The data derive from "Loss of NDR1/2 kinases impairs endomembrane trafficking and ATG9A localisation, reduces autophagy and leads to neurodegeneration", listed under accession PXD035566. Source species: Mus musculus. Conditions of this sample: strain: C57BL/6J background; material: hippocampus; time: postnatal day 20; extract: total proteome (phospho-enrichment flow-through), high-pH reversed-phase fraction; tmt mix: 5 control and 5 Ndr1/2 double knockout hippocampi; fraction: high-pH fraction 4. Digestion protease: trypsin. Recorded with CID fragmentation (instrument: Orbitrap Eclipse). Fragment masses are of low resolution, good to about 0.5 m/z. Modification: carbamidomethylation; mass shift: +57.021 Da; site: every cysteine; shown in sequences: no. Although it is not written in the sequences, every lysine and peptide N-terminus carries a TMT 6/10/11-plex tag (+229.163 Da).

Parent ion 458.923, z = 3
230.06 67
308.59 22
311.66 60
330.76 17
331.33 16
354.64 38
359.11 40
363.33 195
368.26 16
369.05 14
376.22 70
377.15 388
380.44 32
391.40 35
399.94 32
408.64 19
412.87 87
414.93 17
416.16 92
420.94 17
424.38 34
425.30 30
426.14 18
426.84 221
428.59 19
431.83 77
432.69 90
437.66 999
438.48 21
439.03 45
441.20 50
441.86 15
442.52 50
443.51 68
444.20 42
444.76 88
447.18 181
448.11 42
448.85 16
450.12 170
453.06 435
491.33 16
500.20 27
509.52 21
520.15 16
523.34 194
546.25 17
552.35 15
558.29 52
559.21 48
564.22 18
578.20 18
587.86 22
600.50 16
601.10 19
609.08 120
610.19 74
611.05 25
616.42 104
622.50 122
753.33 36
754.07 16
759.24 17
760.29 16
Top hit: TNNGHVM(ox)K
Probability correct: 0.99
Elemental formula: C52[13C]8H101N15[15N]2O17S; Bond coverage: 4 of 7; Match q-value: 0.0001; Protein: Inactive dipeptidyl peptidase 10 (Dpp10, Q6NXK7); Residues: 99-106; Order not shown by the fragments: T1-G4
Ions assigned:
y1: 376.22
b5^2: 377.15
y4^2: 380.44
b6^2: 426.84
p-18^3: 453.06
y2: 523.34
b4: 616.42
y3: 622.50
b5: 753.33